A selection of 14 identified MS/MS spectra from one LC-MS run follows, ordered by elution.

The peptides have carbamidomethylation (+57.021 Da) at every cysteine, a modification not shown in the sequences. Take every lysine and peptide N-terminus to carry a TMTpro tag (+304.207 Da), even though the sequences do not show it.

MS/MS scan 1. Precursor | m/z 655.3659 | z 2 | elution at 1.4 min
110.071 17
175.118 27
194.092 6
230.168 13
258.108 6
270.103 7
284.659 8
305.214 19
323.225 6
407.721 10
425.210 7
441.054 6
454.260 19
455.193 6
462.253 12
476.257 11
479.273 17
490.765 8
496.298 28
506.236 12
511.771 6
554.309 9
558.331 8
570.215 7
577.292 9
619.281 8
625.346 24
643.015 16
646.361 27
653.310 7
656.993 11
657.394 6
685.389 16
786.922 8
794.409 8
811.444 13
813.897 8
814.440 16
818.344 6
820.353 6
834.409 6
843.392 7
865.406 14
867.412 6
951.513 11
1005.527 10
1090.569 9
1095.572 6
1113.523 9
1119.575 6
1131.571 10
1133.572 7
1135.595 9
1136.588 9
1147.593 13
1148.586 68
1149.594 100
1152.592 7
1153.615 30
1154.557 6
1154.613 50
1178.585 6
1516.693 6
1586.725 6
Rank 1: GHSVEHALR
Estimated confidence: 0.99
PTMs: only the fixed ones | Monoisotopic mass: 1308.7223 Da | Backbone bonds with an ion: 6 of 8 | Protein: Heat shock 70 kDa protein 12A (HSPA12A, O43301) | Protein's organism: Homo sapiens
Fragment annotation: 496.30 [y4], 175.12 [y1], 646.36 [precursor-H2O(2+)], 625.35 [y5], 305.21 [cleaved tag], 479.27 [y4-NH3], 110.07 [immonium H], 685.39 [b4], 814.44 [b5], 811.44 [y7], 951.51 [b6], 476.26 [b6(2+)], 407.72 [b5(2+)], 794.41 [y7-NH3], 558.33 [a3], 511.77 [b7(2+)]

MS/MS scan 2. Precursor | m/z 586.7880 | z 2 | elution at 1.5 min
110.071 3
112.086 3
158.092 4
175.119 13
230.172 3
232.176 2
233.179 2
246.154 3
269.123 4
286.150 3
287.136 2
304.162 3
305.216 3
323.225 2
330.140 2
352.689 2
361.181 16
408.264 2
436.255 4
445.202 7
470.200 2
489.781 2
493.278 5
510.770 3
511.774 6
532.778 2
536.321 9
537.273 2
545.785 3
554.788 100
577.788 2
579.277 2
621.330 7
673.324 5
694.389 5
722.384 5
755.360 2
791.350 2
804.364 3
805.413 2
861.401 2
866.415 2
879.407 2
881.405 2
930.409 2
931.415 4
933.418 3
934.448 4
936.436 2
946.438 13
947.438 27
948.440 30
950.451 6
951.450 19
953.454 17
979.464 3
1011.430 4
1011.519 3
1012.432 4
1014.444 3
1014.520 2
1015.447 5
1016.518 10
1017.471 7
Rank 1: MGQTM(ox)ER
Estimated confidence: 0.90
PTMs: oxidation on M5 | Monoisotopic mass: 1171.5650 Da | Backbone bonds with an ion: 6 of 6 | Protein: Heterogeneous nuclear ribonucleoprotein M (HNRNPM, P52272) | Protein's organism: Homo sapiens
Fragment annotation: 554.79 [precursor-CH4SO(2+)], 175.12 [y1], 621.33 [b3], 722.38 [b4], 493.28 [b2], 694.39 [a4], 673.32 [y6-CH4SO], 436.26 [b1], 158.09 [y1-NH3], 286.15 [y2-H2O], 304.16 [y2], 305.22 [cleaved tag], 112.09 [immonium R-NH3], 577.79 [precursor-H2O(2+)], 408.26 [a1], 287.14 [y2-NH3]

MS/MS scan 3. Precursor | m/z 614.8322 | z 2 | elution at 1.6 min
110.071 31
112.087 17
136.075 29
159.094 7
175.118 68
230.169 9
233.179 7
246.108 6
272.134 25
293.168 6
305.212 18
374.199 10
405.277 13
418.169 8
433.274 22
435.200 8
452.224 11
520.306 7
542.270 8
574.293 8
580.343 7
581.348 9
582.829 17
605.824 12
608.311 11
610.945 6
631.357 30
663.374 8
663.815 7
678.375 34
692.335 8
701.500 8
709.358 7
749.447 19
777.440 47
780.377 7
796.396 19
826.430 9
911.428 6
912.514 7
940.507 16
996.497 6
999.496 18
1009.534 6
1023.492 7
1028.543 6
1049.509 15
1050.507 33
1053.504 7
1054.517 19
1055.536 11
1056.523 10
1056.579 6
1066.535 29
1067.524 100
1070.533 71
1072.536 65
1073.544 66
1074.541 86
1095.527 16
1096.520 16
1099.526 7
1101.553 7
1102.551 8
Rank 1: QSTGVYNR
Estimated confidence: 0.99
PTMs: only the fixed ones | Monoisotopic mass: 1227.6532 Da | Backbone bonds with an ion: 7 of 7 | Protein: Leiomodin-1 (LMOD1, P29536) | Protein's organism: Homo sapiens
Fragment annotation: 175.12 [y1], 777.44 [b5], 678.38 [b4], 136.08 [immonium Y], 272.13 [y2-NH3], 433.27 [b1], 796.40 [y7], 749.45 [a5], 305.21 [cleaved tag], 112.09 [immonium R-NH3], 940.51 [b6], 405.28 [a1], 605.82 [precursor-H2O(2+)], 608.31 [y5], 452.22 [y3], 435.20 [y3-NH3], 692.34 [y6-NH3], 709.36 [y6], 912.51 [a6], 520.31 [b2], 246.11 [int(STG)]

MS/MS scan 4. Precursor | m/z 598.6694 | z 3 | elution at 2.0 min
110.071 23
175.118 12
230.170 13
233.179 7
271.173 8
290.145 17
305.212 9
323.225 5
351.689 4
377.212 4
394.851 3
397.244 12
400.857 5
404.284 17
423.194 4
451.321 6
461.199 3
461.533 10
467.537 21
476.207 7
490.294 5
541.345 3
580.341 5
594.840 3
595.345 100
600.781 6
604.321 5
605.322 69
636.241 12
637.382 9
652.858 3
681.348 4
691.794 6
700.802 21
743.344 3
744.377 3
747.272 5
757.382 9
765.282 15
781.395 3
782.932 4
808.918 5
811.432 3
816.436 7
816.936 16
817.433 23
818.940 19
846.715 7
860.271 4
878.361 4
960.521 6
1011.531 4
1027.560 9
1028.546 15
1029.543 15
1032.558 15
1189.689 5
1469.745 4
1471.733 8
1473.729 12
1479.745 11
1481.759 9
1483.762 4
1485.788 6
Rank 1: GQDPLADRGEK
Estimated confidence: 0.98
PTMs: only the fixed ones | Monoisotopic mass: 1792.9929 Da | Backbone bonds with an ion: 5 of 10 | Protein: Major vault protein (MVP, Q14764) | Protein's organism: Homo sapiens
Fragment annotation: 595.35 [y8(2+)], 605.32 [b3], 397.24 [y4(2+)], 637.38 [y3], 305.21 [cleaved tag], 451.32 [y1], 490.29 [b2], 1189.69 [y8], 652.86 [y9(2+)]

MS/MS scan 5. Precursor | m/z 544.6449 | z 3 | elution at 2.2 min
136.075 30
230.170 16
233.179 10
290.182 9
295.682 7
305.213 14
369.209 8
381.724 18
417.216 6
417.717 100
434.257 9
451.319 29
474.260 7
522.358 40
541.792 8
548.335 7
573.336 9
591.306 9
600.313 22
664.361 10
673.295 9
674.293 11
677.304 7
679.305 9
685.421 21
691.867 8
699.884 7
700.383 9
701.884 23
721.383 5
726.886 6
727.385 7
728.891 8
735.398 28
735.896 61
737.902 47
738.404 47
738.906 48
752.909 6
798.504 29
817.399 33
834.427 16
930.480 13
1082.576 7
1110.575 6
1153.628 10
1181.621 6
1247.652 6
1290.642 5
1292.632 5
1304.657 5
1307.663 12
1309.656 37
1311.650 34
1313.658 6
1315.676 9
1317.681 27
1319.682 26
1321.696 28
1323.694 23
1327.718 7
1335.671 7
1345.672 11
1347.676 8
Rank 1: EREDLYAK
Estimated confidence: 0.99
PTMs: only the fixed ones | Monoisotopic mass: 1630.9176 Da | Backbone bonds with an ion: 6 of 7 | Protein: Early endosome antigen 1 (EEA1, Q15075) | Protein's organism: Homo sapiens
Fragment annotation: 417.72 [b4(2+)], 522.36 [y2], 817.40 [b4-NH3], 136.08 [immonium Y], 798.50 [y4], 451.32 [y1], 685.42 [y3], 834.43 [b4], 305.21 [cleaved tag], 930.48 [b5-NH3], 573.34 [b2-NH3], 434.26 [b1], 591.31 [b7(2+)], 474.26 [b5(2+)], 295.68 [b2(2+)], 1082.58 [a6], 1110.58 [b6], 1181.62 [b7]

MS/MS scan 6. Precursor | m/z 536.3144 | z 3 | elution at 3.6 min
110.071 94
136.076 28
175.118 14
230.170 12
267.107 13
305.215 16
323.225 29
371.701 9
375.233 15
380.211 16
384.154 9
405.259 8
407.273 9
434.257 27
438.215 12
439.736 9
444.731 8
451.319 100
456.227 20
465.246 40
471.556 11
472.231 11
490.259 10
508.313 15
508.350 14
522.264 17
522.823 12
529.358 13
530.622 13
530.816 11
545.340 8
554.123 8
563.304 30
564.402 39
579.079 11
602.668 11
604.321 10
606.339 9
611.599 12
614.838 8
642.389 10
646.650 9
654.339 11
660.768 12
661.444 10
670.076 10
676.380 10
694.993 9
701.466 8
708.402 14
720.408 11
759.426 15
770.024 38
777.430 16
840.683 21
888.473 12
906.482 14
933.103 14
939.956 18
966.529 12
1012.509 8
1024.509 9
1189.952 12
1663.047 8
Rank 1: EELTEHIK
Estimated confidence: 0.99
PTMs: only the fixed ones | Monoisotopic mass: 1605.9223 Da | Backbone bonds with an ion: 7 of 7
Fragment annotation: 451.32 [y1], 110.07 [immonium H], 564.40 [y2], 563.30 [b2], 434.26 [b1], 522.26 [b6(2+)], 305.22 [cleaved tag], 777.43 [b4], 759.43 [b4-H2O], 906.48 [b5], 888.47 [b5-H2O], 522.82 [y6(2+)], 676.38 [b3], 701.47 [y3]

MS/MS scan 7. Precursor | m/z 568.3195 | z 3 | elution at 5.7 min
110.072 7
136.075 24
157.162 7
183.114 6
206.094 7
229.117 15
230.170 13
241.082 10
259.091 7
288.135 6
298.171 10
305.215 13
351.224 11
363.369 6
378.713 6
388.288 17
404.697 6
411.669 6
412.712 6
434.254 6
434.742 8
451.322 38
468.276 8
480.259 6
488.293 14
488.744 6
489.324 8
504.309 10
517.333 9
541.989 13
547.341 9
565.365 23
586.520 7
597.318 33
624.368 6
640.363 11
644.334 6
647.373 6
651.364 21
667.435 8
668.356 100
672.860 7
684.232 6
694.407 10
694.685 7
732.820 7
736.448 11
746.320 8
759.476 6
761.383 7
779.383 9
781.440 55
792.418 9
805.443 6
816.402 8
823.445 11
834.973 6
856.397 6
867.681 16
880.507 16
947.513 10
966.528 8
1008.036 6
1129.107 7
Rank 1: YEAIVEENK
Estimated confidence: 0.99
PTMs: only the fixed ones | Monoisotopic mass: 1701.9434 Da | Backbone bonds with an ion: 8 of 8 | Protein: c-Myc-binding protein (MYCBP, Q99417) | Protein's organism: Homo sapiens
Fragment annotation: 668.36 [b3], 781.44 [b4], 451.32 [y1], 597.32 [b2], 136.08 [immonium Y], 565.37 [y2], 880.51 [b5], 229.12 [int(VE)], 305.22 [cleaved tag], 823.45 [y4], 640.36 [a3], 241.08 [int(EE-H2O)], 694.41 [y3], 468.28 [b1], 259.09 [int(EE)], 805.44 [y4-H2O]

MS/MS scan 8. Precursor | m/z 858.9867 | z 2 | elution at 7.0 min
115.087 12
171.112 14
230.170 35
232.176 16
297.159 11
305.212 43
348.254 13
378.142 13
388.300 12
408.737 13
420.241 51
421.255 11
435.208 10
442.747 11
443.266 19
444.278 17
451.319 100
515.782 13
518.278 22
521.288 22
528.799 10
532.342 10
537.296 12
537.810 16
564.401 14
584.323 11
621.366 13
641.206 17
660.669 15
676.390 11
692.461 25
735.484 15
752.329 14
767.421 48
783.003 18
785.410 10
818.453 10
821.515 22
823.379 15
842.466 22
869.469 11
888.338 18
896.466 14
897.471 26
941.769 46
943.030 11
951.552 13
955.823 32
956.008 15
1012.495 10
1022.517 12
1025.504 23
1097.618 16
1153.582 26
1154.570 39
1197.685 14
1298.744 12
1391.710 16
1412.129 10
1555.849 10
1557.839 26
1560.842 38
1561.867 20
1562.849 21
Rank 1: DTVFEEQIK
Estimated confidence: 0.99
PTMs: only the fixed ones | Monoisotopic mass: 1715.9591 Da | Backbone bonds with an ion: 8 of 8 | Protein: Unconventional myosin-Va (MYO5A, Q9Y4I1) | Protein's organism: Homo sapiens
Fragment annotation: 451.32 [y1], 420.24 [b1], 767.42 [b4], 305.21 [cleaved tag], 1153.58 [b7], 692.46 [y3], 1025.50 [b6], 821.52 [y4], 521.29 [b2], 1097.62 [y6], 564.40 [y2], 896.47 [b5]

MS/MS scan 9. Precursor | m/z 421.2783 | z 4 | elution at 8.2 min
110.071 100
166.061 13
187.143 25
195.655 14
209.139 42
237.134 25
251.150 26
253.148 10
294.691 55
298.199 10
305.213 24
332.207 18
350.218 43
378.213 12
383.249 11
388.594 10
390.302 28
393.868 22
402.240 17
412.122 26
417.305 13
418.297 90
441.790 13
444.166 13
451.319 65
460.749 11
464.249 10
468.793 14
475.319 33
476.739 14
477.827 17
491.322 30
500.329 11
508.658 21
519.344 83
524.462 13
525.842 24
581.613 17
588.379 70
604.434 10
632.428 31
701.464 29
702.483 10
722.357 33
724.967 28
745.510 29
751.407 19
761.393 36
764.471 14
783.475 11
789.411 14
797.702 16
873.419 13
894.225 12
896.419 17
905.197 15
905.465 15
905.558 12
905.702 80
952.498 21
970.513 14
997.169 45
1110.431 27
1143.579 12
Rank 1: LTLLHVLHK
Estimated confidence: 0.99
PTMs: only the fixed ones | Monoisotopic mass: 1681.0900 Da | Backbone bonds with an ion: 8 of 8 | Protein: Thromboxane-A synthase (TBXAS1, P24557) | Protein's organism: Homo sapiens
Fragment annotation: 110.07 [immonium H], 418.30 [b1], 519.34 [b2], 588.38 [y2], 451.32 [y1], 294.69 [y2(2+)], 350.22 [int(LHV)], 209.14 [int(HV-CO)], 632.43 [b3], 491.32 [b6(2+)], 701.46 [y3], 745.51 [b4], 390.30 [a1], 251.15 [int(LH)], 237.13 [int(HV)], 305.21 [cleaved tag], 525.84 [y6(2+)], 441.79 [b5(2+)], 388.59 [y7(3+)], 604.43 [a3]

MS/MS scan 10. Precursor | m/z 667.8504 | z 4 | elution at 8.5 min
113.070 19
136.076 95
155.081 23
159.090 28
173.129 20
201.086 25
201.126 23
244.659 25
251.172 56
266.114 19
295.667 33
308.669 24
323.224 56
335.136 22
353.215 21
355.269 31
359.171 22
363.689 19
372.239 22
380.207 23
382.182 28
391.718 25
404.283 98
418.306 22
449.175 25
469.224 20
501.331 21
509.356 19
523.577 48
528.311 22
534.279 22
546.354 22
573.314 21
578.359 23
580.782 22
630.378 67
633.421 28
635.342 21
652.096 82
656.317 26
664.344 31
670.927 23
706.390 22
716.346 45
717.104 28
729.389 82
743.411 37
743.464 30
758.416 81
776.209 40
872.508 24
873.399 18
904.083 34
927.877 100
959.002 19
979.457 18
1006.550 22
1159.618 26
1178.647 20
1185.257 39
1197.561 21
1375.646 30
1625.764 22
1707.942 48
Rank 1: VPEIEVTVEGPNNNNPQTSAVR
Estimated confidence: 0.90
PTMs: only the fixed ones | Monoisotopic mass: 2667.3789 Da | Backbone bonds with an ion: 7 of 21 | Protein: General transcription factor II-I (GTF2I, P78347) | Protein's organism: Homo sapiens
Fragment annotation: 404.28 [b1], 758.42 [y7], 630.38 [b3], 743.46 [b4], 656.32 [y12(2+)], 872.51 [b5], 501.33 [b2], 1197.56 [y11-NH3]

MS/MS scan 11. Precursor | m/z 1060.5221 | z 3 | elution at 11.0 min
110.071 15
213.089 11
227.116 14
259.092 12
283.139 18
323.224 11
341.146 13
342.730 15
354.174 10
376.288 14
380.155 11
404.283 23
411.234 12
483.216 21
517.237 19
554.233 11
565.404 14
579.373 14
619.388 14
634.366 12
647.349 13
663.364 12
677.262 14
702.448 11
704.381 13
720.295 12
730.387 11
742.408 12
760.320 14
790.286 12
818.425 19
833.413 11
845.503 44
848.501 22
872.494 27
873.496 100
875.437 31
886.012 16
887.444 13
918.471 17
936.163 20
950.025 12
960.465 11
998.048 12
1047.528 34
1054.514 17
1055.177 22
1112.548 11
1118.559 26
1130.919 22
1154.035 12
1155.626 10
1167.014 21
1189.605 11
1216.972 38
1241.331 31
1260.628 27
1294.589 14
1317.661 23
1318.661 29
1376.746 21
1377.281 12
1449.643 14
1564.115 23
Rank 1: VGDSPIPGAGAYADDTAGAAAATGNGDILMR
Estimated confidence: 0.90
PTMs: only the fixed ones | Monoisotopic mass: 3178.5525 Da | Backbone bonds with an ion: 13 of 30 | Protein: N(4)-(beta-N-acetylglucosaminyl)-L-asparaginase (AGA, P20933) | Protein's organism: Homo sapiens
Fragment annotation: 873.50 [b6], 845.50 [a6], 1047.53 [y10], 875.44 [y8], 1318.66 [y14 isotope], 1260.63 [y13], 1118.56 [y11], 1317.66 [y14], 404.28 [b1], 818.43 [y7], 517.24 [int(PGAGAY)], 283.14 [int(PGAG)], 1054.51 [precursor-H2O(3+)], 376.29 [a1], 704.38 [y6], 647.35 [y5], 742.41 [b5-H2O], 663.36 [b4], 1154.04 [y25(2+)], 1189.61 [y12], 354.17 [int(PGAGA)], 1155.63 [b10]

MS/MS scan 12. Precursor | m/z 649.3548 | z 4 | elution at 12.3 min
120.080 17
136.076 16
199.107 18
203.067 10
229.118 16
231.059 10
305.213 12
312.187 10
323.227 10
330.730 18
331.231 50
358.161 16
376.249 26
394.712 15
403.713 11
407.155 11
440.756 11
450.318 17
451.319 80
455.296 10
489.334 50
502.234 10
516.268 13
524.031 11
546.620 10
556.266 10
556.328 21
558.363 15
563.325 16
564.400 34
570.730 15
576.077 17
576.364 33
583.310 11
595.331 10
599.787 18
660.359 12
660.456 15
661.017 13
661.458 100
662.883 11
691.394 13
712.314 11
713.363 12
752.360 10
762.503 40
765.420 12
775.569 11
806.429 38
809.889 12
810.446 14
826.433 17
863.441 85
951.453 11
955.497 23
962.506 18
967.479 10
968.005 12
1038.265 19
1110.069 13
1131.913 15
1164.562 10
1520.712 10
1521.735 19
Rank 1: ALSDDGVSDLEDPTLTPLK
Estimated confidence: 0.99
PTMs: only the fixed ones | Monoisotopic mass: 2593.3984 Da | Backbone bonds with an ion: 13 of 18 | Protein: Gasdermin-E (GSDME, O60443) | Protein's organism: Homo sapiens
Fragment annotation: 661.46 [y3], 863.44 [b6], 451.32 [y1], 331.23 [y3(2+)], 489.33 [b2], 762.50 [y4], 806.43 [b5], 564.40 [y2], 576.36 [b3], 376.25 [b1], 1521.74 [b12], 199.11 [int(PT)], 962.51 [b7], 358.16 [int(DLE)], 229.12 [int(DL)], 558.36 [b3-H2O], 1110.07 [y18(2+)], 691.39 [b4], 305.21 [cleaved tag], 1164.56 [b9], 231.06 [int(DD)], 203.07 [int(SD)]

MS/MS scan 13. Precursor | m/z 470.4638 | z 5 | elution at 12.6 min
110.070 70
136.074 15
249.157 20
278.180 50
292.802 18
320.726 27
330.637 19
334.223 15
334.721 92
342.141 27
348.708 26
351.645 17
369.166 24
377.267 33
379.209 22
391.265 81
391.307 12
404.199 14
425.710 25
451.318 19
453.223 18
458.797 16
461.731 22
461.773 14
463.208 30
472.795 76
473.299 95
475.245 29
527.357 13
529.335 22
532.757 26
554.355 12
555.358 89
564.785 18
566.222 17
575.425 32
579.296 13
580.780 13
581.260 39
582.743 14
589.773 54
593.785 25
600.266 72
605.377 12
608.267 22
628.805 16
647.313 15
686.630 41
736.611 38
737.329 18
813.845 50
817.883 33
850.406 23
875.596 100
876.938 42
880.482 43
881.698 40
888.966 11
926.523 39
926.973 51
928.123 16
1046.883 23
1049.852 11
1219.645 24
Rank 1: LHLIYLINDVLHHCQR
Estimated confidence: 0.99
PTMs: only the fixed ones | Monoisotopic mass: 2347.2908 Da | Backbone bonds with an ion: 12 of 15 | Protein: Calcium homeostasis endoplasmic reticulum protein (CHERP, Q8IWX8) | Protein's organism: Homo sapiens
Fragment annotation: 334.72 [b3(2+)], 555.36 [b2], 391.27 [b4(2+)], 472.80 [b5(2+)], 600.27 [y4], 110.07 [immonium H], 589.77 [y9(2+)], 278.18 [b2(2+)], 581.26 [y9-NH3(2+)], 463.21 [y3], 475.25 [y7(2+)], 532.76 [y8(2+)], 425.71 [y6(2+)], 369.17 [y5(2+)], 850.41 [y6], 529.34 [b6(2+)], 737.33 [y5], 136.07 [immonium Y], 527.36 [a2], 580.78 [y9-H2O(2+)], 888.97 [y14-NH3(2+)]

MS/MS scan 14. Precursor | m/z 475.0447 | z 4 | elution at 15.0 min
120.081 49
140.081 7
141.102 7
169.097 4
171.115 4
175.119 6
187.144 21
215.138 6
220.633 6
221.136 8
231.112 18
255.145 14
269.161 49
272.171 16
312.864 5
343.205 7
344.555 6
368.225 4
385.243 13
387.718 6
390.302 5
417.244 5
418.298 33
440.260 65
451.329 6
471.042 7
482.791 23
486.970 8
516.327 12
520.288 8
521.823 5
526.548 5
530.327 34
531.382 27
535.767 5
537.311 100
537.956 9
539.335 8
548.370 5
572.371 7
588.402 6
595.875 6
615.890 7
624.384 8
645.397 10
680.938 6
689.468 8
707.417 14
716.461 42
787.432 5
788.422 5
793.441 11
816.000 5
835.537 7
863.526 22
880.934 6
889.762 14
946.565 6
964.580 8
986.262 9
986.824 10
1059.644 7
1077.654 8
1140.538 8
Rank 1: LLGQFTLIGIPPAPR
Estimated confidence: 0.99
PTMs: only the fixed ones | Monoisotopic mass: 1896.1521 Da | Backbone bonds with an ion: 13 of 14 | Protein: Stress-70 protein, mitochondrial (HSPA9, P38646) | Protein's organism: Homo sapiens
Fragment annotation: 537.31 [y5], 440.26 [y4], 269.16 [y5(2+)], 120.08 [immonium F], 716.46 [b4], 418.30 [b1], 531.38 [b2], 863.53 [b5], 187.14 [int(TL-CO)], 272.17 [y2], 255.15 [y2-NH3], 707.42 [y7], 385.24 [int(TLIG)], 1077.65 [b7], 964.58 [b6], 520.29 [y5-NH3], 1059.64 [b7-H2O], 835.54 [a5], 343.21 [y3], 141.10 [int(PA-CO)], 175.12 [y1], 588.40 [b3], 946.57 [b6-H2O], 220.63 [y4(2+)], 215.14 [int(TL)], 390.30 [a1], 169.10 [int(PA)]

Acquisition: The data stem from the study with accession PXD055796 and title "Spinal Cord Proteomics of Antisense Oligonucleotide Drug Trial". The specimen is from Homo sapiens. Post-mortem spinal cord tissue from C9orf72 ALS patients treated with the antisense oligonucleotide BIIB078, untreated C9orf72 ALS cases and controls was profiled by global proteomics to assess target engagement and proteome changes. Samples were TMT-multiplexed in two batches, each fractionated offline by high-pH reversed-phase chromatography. Recorded for this sample: run type: fraction series; material: spinal cord tissue; extract: high-pH reversed-phase peptide fraction; fraction: 60. Proteins were cut into peptides with trypsin. Fragment spectra were generated by HCD and measured on Orbitrap Astral.